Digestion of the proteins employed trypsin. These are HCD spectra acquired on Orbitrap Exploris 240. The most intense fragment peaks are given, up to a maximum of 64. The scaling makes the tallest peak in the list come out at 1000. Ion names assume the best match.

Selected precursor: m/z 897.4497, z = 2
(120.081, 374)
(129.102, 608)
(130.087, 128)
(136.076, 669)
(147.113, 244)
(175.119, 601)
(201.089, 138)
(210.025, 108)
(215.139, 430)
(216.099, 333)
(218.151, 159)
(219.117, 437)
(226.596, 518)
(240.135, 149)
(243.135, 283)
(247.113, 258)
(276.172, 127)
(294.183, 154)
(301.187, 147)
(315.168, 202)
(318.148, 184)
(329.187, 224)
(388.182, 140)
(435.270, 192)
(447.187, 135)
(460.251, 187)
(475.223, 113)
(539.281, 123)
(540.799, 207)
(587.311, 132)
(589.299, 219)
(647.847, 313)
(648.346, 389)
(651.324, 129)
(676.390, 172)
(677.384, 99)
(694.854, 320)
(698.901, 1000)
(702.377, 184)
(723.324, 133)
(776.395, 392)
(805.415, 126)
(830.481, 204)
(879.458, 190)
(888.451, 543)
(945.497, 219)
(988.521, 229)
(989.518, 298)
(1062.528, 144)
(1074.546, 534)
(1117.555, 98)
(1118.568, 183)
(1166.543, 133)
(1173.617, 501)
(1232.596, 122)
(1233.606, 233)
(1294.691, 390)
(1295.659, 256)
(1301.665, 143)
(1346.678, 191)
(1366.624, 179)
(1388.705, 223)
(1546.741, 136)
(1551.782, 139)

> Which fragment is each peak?
- Imm-Y, 136.076
- y_1, 175.119
- a_2, 215.139
- b_2, 243.135
- int. SQV, 315.168
- b_3-H2O, 388.182
- y_4, 460.251
- b_4-H2O, 475.223
- y_10++, 587.311
- y_5, 589.299
- y_12++, 694.854
- y_6, 702.377
- y_13++, 776.395
- y_7, 830.481
- prec-H2O++, 888.451
- y_8, 945.497
- y_9, 1074.546
- y_10, 1173.617
- y_11, 1301.665
- y_12, 1388.705
- y_13, 1551.782

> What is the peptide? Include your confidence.
1. ELYSQVEDKIEGIDR	very strong, 99%

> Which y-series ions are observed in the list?
y1, y4, y5, y6, y7, y8, y9, y10, y11, y12 and y13.

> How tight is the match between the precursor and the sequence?
The m/z should be 897.4494 in theory, so the error is +0.3 ppm.

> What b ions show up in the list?
b2.